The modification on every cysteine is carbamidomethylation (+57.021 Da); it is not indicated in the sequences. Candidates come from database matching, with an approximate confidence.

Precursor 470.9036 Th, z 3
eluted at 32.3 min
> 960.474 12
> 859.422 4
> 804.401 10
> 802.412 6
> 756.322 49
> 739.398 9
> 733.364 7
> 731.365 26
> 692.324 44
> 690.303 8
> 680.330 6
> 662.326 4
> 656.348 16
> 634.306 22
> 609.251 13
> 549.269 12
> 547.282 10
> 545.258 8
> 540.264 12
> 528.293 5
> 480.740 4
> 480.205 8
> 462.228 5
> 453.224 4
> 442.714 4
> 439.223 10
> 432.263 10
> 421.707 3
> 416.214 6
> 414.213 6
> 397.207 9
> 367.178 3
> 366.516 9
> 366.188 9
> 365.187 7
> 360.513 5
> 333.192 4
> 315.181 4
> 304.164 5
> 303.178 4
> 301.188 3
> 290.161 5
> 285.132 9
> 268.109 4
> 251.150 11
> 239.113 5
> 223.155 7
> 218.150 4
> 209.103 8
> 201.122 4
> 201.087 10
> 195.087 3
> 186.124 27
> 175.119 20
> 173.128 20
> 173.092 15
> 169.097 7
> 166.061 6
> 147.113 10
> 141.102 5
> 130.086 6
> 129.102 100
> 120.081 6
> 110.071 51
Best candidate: AEIHTQPSDKER
Reliability: 0.99
Calculated mass: 1409.6899 Da; Precursor mass error: -0.7 ppm; Backbone bonds with an ion: 10 of 11; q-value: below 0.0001; Protein's organism: Mus musculus; Order not fixed by the main ion series: A1-E2
Peak labels: {"175.119": "y1+ +R", "304.164": "y2+ +E", "432.263": "y3+ +K", "547.282": "y4+ +D", "634.306": "y5+ +S", "731.365": "y6+ +P", "366.188": "y6++", "859.422": "y7+ +Q", "960.474": "y8+ +T", "480.740": "y8++", "549.269": "y9++ +H", "366.516": "y9+++", "201.087": "b2+ +AE", "680.330": "b6+", "421.707": "y7-NH3++", "540.264": "y9-H2O++", "662.326": "b6-H2O+", "173.092": "a2+", "110.071": "imm H"}
Looks chimeric with: GKFEDM(ox)AK (2+), giving y1+ 147.113, b2+ 186.124, y2+ 218.150, b3+ 333.192, y3+ 365.187, y5+ 609.251, y6+ 756.322

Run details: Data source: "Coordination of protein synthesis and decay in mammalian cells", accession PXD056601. Sampled organism(s): Mus musculus. The peptides result from digestion with trypsin. Instrument: Orbitrap Exploris 480, HCD.